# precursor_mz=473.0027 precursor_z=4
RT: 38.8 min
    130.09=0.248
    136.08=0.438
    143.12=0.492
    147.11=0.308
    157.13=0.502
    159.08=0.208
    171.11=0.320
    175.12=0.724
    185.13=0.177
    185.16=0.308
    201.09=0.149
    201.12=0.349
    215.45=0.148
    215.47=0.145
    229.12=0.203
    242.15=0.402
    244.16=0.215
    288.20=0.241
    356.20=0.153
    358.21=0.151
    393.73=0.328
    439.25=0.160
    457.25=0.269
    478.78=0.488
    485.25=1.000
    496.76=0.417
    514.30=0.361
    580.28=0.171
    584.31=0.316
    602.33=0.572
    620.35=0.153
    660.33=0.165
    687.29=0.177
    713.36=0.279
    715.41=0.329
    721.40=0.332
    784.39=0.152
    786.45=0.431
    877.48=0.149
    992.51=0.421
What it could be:
* RAAGEVEAIDGVTGRYPK [confident]
Calculated mass: 1887.9803 Da
Intensity explained: 40%
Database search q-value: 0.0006
Precursor neutral mass: 1887.982 Da
Order not shown by the fragments: R1-G4, G11-V12, G14-Y16
Explained peaks: 130.09 [y1-NH3], 136.08 [immonium Y], 147.11 [y1], 244.16 [y2], 356.20 [b4], 439.25 [y8^2+], 457.25 [a5], 485.25 [b5], 496.76 [y9^2+], 584.31 [b6], 620.35 [y5], 713.36 [b7], 721.40 [y6], 784.39 [b8], 877.48 [y8], 992.51 [y9]

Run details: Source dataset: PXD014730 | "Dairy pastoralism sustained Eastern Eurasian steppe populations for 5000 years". Sample details: organism: Homo sapiens (ancient); material: dental calculus; extract: demineralized, SP3 protein extraction. Digest: trypsin. The peptides were measured on Q Exactive.